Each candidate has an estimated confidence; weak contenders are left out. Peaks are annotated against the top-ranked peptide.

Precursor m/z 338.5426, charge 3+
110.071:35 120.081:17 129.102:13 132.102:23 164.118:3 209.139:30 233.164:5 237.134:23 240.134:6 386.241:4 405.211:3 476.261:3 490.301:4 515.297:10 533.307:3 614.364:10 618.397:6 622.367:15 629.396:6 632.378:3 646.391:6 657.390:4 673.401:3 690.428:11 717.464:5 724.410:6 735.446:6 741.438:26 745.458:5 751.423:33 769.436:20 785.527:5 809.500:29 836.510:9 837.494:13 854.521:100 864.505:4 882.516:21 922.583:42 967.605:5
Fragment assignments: imm(H) (110.071); imm(F) (120.081); y1 (132.102); a2 (209.139); b2 (237.134); internal KEK (386.241); internal EKF (405.211); b4-H2O (476.261); internal KEKF (533.307); b5 (622.367); a6 (741.438); b6-H2O (751.423); b6 (769.436); a7 (854.521); b7-H2O (864.505); b7 (882.516)
Rank 1: HVKEKFLL
Reliability: near certain
Not ruled out: -
Monoisotopic mass: 1012.6070 Da | Explained intensity: 63% | Cleavages seen: 4 of 7 | Species: Homo sapiens | Neutral mass: 1012.606 Da | Order not fixed by the main ion series: H1-V2, K3-K5

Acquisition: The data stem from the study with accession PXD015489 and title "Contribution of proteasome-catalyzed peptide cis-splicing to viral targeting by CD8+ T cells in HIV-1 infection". The sample was taken from Homo sapiens. Sample conditions: strain: C8166; material: T cell line cells; treatment: HIV-1 IIIB infection; extract: HLA class I-bound peptides (W6/32 immunoprecipitation). No protease digestion was performed before the peptides were measured. Analysis was carried out on Orbitrap Fusion Lumos.